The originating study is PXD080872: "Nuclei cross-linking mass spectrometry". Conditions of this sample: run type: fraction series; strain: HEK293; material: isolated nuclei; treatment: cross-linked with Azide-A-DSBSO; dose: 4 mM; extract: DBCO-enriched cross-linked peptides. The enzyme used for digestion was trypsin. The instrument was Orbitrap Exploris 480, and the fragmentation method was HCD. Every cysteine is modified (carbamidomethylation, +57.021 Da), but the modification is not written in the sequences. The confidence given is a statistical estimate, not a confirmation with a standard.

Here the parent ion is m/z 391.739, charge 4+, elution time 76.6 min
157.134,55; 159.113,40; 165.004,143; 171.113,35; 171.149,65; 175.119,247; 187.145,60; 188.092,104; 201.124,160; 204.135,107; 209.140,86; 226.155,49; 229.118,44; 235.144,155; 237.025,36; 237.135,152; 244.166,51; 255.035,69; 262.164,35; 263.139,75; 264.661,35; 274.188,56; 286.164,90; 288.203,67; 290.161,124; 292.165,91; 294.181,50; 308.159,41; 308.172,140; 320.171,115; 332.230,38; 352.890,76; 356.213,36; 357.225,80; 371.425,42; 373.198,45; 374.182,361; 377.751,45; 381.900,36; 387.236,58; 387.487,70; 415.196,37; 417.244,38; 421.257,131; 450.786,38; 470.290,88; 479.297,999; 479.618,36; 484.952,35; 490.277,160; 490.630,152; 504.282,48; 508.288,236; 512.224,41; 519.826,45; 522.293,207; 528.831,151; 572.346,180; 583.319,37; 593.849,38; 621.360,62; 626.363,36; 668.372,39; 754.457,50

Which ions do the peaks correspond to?
204.135 y2 +GK | 332.230 y3 +K | 450.786 y8++ | 479.297 y9++ +G | 528.831 y10++ +V | 352.890 y10+++ | 572.346 y11++ +S | 381.900 y11+++ | 237.135 b2 +HV | 308.172 b3 +A | 421.257 b4 +L | 508.288 b5 +S | 470.290 y9-H2O++ | 519.826 y10-H2O++ | 290.161 b3-H2O | 490.277 b5-H2O | 209.140 a2 | 387.236 precursor-H2O++++ | 171.113 internal-VA | 201.124 internal-LS | 387.487 precursor-H2O++++ isotope

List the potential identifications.
HVALSVGGREILKGK
Certainty: 0.99
Lower-ranked matches: none

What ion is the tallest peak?
The peak at m/z 479.297 is y9++: the last 9 residues (GGREILKGK), charge 2+.